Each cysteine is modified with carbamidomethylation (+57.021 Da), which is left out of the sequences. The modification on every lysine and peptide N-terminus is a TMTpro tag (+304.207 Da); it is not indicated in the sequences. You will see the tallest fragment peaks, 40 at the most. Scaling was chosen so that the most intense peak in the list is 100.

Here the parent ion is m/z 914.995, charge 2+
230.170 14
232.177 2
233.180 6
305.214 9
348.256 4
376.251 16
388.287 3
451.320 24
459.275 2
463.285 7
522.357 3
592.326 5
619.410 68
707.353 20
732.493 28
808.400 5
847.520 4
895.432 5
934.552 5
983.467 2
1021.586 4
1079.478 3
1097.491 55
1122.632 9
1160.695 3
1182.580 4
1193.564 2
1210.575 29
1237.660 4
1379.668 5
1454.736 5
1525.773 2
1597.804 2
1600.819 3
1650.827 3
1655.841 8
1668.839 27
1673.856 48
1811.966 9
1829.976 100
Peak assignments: y1 at 451.320 | y2 at 522.357 | y3 at 619.410 | y4 at 732.493 | y5 at 847.520 | y6 at 934.552 | y7 at 1021.586 | y8 at 1122.632 | y9 at 1237.660 | b1 at 376.251 | b2 at 463.285 | b3 at 592.326 | b4 at 707.353 | b5 at 808.400 | b6 at 895.432 | b8 at 1097.491 | b9 at 1210.575 | b8-18 at 1079.478 | a1 at 348.256 | a9 at 1182.580 | intact tag at 305.214
Likeliest peptide: ASEDTSSDLPAK
Chance of being right: 0.99
Backbone bonds with an ion: 11 of 11; Protein: Apoptosis inhibitor 5 (API5, A0A9F2RBJ2); Position in protein: 457-468; Order not fixed by the main ion series: none

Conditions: Organism of origin: Python bivittatus. The sample: material: heart ventricle tissue; mixed: pooled feeding timepoints (TMT multiplex). Digestion protease: trypsin. Analysis was carried out on Q Exactive HF-X. Multiply charged fragments may be listed at their singly charged m/z, since the data were charge-deconvoluted.